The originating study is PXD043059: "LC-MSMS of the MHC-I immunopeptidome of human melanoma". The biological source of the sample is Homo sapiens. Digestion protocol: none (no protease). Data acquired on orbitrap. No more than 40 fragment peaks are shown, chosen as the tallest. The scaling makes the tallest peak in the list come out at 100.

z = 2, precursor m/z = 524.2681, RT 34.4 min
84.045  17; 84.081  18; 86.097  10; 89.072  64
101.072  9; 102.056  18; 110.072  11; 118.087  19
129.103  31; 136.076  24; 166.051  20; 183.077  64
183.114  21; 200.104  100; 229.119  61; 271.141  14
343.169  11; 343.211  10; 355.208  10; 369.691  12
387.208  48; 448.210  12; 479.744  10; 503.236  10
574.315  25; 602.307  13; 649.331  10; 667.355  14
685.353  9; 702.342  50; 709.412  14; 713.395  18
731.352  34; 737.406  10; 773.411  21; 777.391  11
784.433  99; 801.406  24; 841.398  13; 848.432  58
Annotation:
118.087  y1 +V
649.331  y5
777.391  y6 +Q
848.432  y7 +A
200.104  b2 +AQ
271.141  b3 +A
702.342  b6 +QRM[+15.9949]
801.406  b7 +V
229.119  y2-H2O
713.395  y6-CH4SO
784.433  y7-CH4SO
479.744  y8-H2O++
183.077  b2-NH3
737.406  b7-CH4SO
773.411  a7
84.045  immonium E-H2O
101.072  immonium Q
102.056  immonium E
Peptide matches: {"AQAQRM[+15.9949]VEV": "99%"}
Chemical formula: C42H74N14O15S; Calculated mass: 1046.5179 Da; Error: +3.6 ppm; Explained intensity: 59%; Protein match: Peregrin (BRPF1, P55201); Location: 93-101; Species: Homo sapiens; Precursor neutral mass: 1046.522 Da; Residues whose order the peaks leave open: A1-Q2, R5-M6